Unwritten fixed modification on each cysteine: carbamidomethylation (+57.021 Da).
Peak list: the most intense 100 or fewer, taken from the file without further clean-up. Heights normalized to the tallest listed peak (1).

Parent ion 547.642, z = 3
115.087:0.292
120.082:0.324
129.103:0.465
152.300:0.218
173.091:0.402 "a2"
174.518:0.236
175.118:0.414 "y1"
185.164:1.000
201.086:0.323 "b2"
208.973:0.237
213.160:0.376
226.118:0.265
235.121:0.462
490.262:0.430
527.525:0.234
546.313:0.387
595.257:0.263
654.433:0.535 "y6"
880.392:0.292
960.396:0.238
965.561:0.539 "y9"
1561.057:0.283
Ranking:
- AEAAVPHPVDPIVLGR (strong, 90%)
PTMs: none | Formula: C74H121N21O21 | Calculated mass: 1639.9046 Da | Share of listed intensity explained: 27% | Protein match: Uncharacterized response regulatory protein Rv3143 (Rv3143, P9WGL7) | Residues: 107-122 | Organism: Mycobacterium tuberculosis | Precursor neutral mass: 1639.904 Da | Order not fixed by the main ion series: A1-E2, A3-H7, P8-D10, P11-G15

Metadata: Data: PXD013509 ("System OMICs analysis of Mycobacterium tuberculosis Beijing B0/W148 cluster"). Biological source: Mycobacterium tuberculosis. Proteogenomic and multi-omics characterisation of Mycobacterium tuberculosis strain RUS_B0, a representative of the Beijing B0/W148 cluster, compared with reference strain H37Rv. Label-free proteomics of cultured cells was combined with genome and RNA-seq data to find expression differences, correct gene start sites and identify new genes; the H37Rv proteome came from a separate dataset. Recorded for this sample: material: cells; medium: Middlebrook 7H9 with OADC; extract: whole-cell lysate, in-gel trypsin digest. Peptides were produced with trypsin as the protease. Spectra were acquired on Q Exactive.